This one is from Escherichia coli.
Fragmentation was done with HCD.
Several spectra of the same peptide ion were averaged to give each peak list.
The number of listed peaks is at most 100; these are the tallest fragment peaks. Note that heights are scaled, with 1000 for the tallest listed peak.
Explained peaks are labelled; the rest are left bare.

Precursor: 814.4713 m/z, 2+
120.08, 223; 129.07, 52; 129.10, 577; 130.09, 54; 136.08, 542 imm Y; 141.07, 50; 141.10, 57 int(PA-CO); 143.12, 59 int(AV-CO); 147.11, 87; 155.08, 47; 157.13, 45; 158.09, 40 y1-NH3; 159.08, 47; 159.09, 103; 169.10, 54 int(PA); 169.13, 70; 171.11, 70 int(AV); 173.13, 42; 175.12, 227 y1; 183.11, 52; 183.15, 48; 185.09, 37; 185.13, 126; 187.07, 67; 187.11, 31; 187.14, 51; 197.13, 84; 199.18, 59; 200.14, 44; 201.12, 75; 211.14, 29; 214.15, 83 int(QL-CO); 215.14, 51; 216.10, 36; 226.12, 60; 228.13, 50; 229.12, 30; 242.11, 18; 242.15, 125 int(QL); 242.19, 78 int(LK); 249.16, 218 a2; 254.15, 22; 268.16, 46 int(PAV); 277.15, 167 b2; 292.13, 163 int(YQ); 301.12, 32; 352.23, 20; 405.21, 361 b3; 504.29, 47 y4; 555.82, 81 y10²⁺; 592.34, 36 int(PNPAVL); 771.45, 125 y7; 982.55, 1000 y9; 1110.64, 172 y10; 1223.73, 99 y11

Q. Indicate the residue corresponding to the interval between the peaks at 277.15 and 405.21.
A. Gap: 128.06 | Match: glutamine (Q) | Residue mass: 128.06

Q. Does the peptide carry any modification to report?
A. None.

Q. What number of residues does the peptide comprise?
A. It has 14 residues.

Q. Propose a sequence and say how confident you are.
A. IYQLKPNPAVLICR
Match confidence: 99%

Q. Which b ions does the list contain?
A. b2 and b3.

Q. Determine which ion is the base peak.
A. That's y9 at m/z 982.55, in other words the last 9 residues (PNPAVLICR), charge 1+.

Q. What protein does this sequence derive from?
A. Malate synthase A (aceB, P08997), residues 153 to 166.

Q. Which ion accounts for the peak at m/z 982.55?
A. m/z 982.55 is due to y9, that is, the last 9 residues (PNPAVLICR), charge 1+.